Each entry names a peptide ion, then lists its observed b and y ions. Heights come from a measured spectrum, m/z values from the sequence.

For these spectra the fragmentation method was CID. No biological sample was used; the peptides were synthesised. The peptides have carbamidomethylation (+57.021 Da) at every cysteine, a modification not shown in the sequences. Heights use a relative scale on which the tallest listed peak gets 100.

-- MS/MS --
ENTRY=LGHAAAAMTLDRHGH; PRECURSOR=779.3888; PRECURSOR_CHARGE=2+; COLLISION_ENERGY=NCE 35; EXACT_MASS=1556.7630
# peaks
308.172 | 17 "b3";
350.157 | 12 "y3";
362.184 | 1 "b8(2+)";
379.209 | 19 "b4";
418.212 | 1 "y7(2+)";
450.246 | 33 "b5";
469.250 | 1 "b10(2+)";
506.258 | 76 "y4";
519.251 | 1 "y9(2+)";
521.283 | 44 "b6";
554.769 | 2 "y10(2+)";
590.288 | 3 "y11(2+)";
592.320 | 39 "b7";
604.814 | 3 "b12(2+)";
621.285 | 31 "y5";
625.807 | 35 "y12(2+)";
673.343 | 17 "b13(2+)";
694.336 | 86 "y13(2+)";
701.854 | 100 "b14(2+)";
723.361 | 63 "b8";
734.369 | 33 "y6";
824.408 | 17 "b9";
835.417 | 59 "y7";
937.492 | 14 "b10";
966.457 | 70 "y8";
1037.495 | 86 "y9";
1052.519 | 75 "b11";
1108.532 | 65 "y10";
1179.569 | 64 "y11";
1208.620 | 29 "b12";
1250.606 | 24 "y12";
1345.679 | 27 "b13";
1387.665 | 1 "y13";
1402.701 | 26 "b14"

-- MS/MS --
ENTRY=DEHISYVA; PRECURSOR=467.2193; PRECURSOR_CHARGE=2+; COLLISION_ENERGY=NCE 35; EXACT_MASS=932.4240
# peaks
189.123 | 5 "y2";
245.077 | 1 "b2";
248.114 | 1 "b4(2+)";
345.184 | 1 "y6(2+)";
352.187 | 1 "y3";
373.161 | 1 "b6(2+)";
382.136 | 1 "b3";
409.706 | 2 "y7(2+)";
422.695 | 100 "b7(2+)";
439.219 | 1 "y4";
495.220 | 1 "b4";
552.303 | 1 "y5";
582.252 | 2 "b5";
689.362 | 1 "y6";
745.315 | 17 "b6";
818.404 | 1 "y7";
844.384 | 43 "b7"

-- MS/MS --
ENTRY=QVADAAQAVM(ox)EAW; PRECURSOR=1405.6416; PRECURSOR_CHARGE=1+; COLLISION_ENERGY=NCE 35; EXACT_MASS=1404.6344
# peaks
405.177 | 1 "y3";
414.198 | 1 "b4";
485.235 | 1 "b5";
552.212 | 3 "y4";
556.273 | 4 "b6";
651.281 | 3 "y5";
684.331 | 5 "b7";
722.318 | 3 "y6";
755.368 | 9 "b8";
850.376 | 11 "y7";
854.437 | 20 "b9";
921.413 | 6 "y8";
992.451 | 4 "y9";
1001.472 | 11 "b10";
1107.478 | 4 "y10";
1130.515 | 32 "b11";
1178.515 | 7 "y11";
1201.552 | 100 "b12";
1277.583 | 1 "y12"

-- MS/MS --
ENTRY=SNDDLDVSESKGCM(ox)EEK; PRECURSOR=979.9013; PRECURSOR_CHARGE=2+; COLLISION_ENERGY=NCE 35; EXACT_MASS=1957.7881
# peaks
276.155 | 2 "y2";
317.109 | 2 "b3";
405.198 | 3 "y3";
432.136 | 8 "b4";
545.220 | 9 "b5";
552.233 | 4 "y4";
557.231 | 1 "y9(2+)";
600.747 | 2 "y10(2+)";
624.273 | 2 "b12(2+)";
650.281 | 11 "y11(2+)";
660.247 | 25 "b6";
704.288 | 1 "b13(2+)";
707.795 | 10 "y12(2+)";
712.264 | 8 "y5";
759.316 | 22 "b7";
764.337 | 49 "y13(2+)";
769.286 | 45 "y6";
777.806 | 1 "b14(2+)";
821.850 | 47 "y14(2+)";
842.327 | 3 "b15(2+)";
846.348 | 5 "b8";
879.364 | 21 "y15(2+)";
897.380 | 18 "y7";
906.849 | 5 "b16(2+)";
936.385 | 5 "y16(2+)";
984.412 | 5 "y8";
1062.422 | 6 "b10";
1113.455 | 21 "y9";
1190.517 | 7 "b11";
1200.487 | 100 "y10";
1247.539 | 5 "b12";
1299.556 | 56 "y11";
1407.569 | 6 "b13";
1414.583 | 24 "y12";
1527.667 | 3 "y13";
1554.605 | 2 "b14";
1642.693 | 1 "y14";
1683.647 | 11 "b15";
1757.720 | 1 "y15";
1812.690 | 4 "b16"

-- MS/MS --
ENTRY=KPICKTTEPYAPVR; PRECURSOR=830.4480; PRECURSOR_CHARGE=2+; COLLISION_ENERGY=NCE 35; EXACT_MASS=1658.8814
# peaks
274.187 | 1 "y2";
339.239 | 6 "b3";
371.240 | 14 "y3";
415.234 | 1 "b7(2+)";
416.222 | 1 "y7(2+)";
442.277 | 4 "y4";
479.755 | 1 "b8(2+)";
499.270 | 10 "b4";
517.269 | 1 "y9(2+)";
528.281 | 1 "b9(2+)";
581.317 | 2 "y10(2+)";
605.341 | 2 "y5";
627.365 | 11 "b5";
645.332 | 1 "b11(2+)";
661.332 | 14 "y11(2+)";
693.858 | 4 "b12(2+)";
702.393 | 94 "y6";
717.874 | 11 "y12(2+)";
728.412 | 3 "b6";
743.392 | 2 "b13(2+)";
766.401 | 100 "y13(2+)";
932.484 | 29 "y8";
958.503 | 36 "b8";
1033.531 | 51 "y9";
1055.555 | 1 "b9";
1161.626 | 25 "y10";
1218.619 | 2 "b10";
1289.656 | 11 "b11";
1321.657 | 43 "y11";
1386.709 | 1 "b12";
1434.741 | 10 "y12";
1485.777 | 2 "b13";
1531.794 | 5 "y13"

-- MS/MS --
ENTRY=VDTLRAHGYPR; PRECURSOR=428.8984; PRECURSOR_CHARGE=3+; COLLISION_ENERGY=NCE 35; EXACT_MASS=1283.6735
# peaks
136.589 | 1 "y2(2+)";
175.119 | 4 "y1";
215.103 | 7 "b2";
218.121 | 1 "y3(2+)";
246.632 | 1 "y4(2+)";
272.172 | 2 "y2";
293.171 | 1 "b5(2+)";
315.161 | 2 "y5(2+)";
316.150 | 2 "b3";
328.690 | 1 "b6(2+)";
350.680 | 1 "y6(2+)";
397.219 | 9 "b7(2+)";
428.730 | 1 "y7(2+)";
429.234 | 1 "b4";
435.235 | 1 "y3";
485.272 | 10 "y8(2+)";
492.257 | 14 "y4";
507.262 | 1 "b9(2+)";
535.796 | 100 "y9(2+)";
555.788 | 13 "b10(2+)";
585.336 | 4 "b5";
593.310 | 45 "y10(2+)";
629.315 | 1 "y5";
656.373 | 1 "b6";
700.353 | 1 "y6";
793.432 | 1 "b7";
850.453 | 1 "b8";
1013.516 | 1 "b9"

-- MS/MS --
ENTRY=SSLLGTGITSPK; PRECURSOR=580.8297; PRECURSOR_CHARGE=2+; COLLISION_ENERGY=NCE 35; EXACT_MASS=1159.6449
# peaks
175.071 | 1 "b2";
244.166 | 8 "y2";
288.155 | 21 "b3";
301.679 | 1 "y6(2+)";
331.198 | 32 "y3";
352.203 | 1 "y7(2+)";
380.714 | 1 "y8(2+)";
401.239 | 33 "b4";
432.245 | 10 "y4";
437.256 | 1 "y9(2+)";
458.261 | 6 "b5";
493.798 | 27 "y10(2+)";
537.314 | 1 "y11(2+)";
545.329 | 5 "y5";
559.309 | 8 "b6";
602.351 | 18 "y6";
616.330 | 1 "b7";
703.398 | 16 "y7";
729.414 | 6 "b8";
760.420 | 100 "y8";
830.462 | 25 "b9";
873.504 | 29 "y9";
917.494 | 8 "b10";
986.588 | 4 "y10";
1014.547 | 1 "b11"

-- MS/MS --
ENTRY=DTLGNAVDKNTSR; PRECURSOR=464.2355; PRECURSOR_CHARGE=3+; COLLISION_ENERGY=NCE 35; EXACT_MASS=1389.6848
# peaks
175.119 | 1 "y1";
182.103 | 1 "y3(2+)";
217.082 | 15 "b2";
239.124 | 1 "y4(2+)";
262.151 | 1 "y2";
303.172 | 1 "y5(2+)";
330.166 | 3 "b3";
360.685 | 2 "y6(2+)";
363.199 | 2 "y3";
387.187 | 1 "b4";
410.220 | 2 "y7(2+)";
445.738 | 1 "y8(2+)";
457.733 | 1 "b9(2+)";
477.242 | 1 "y4";
501.230 | 1 "b5";
502.760 | 4 "y9(2+)";
514.754 | 1 "b10(2+)";
531.270 | 100 "y10(2+)";
565.278 | 1 "b11(2+)";
572.267 | 1 "b6";
587.812 | 83 "y11(2+)";
605.337 | 1 "y5";
608.794 | 1 "b12(2+)";
638.336 | 1 "y12(2+)";
671.336 | 1 "b7";
720.363 | 1 "y6";
786.363 | 1 "b8";
819.432 | 1 "y7";
890.469 | 1 "y8";
914.458 | 1 "b9";
1028.501 | 1 "b10"

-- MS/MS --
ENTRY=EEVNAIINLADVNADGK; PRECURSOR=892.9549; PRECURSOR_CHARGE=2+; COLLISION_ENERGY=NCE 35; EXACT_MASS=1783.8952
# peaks
259.092 | 2 "b2";
319.161 | 5 "y3";
390.198 | 15 "y4";
472.204 | 1 "b4";
504.241 | 58 "y5";
543.241 | 13 "b5";
603.310 | 26 "y6";
656.325 | 49 "b6";
657.357 | 33 "y13(2+)";
714.378 | 6 "y14(2+)";
718.337 | 70 "y7";
763.912 | 1 "y15(2+)";
769.409 | 33 "b7";
789.374 | 90 "y8";
902.458 | 24 "y9";
996.536 | 26 "b9";
1016.501 | 91 "y10";
1067.573 | 68 "b10";
1129.585 | 100 "y11";
1182.600 | 17 "b11";
1242.669 | 41 "y12";
1281.668 | 28 "b12";
1313.706 | 9 "y13";
1395.711 | 4 "b13";
1427.749 | 10 "y14";
1466.749 | 7 "b14"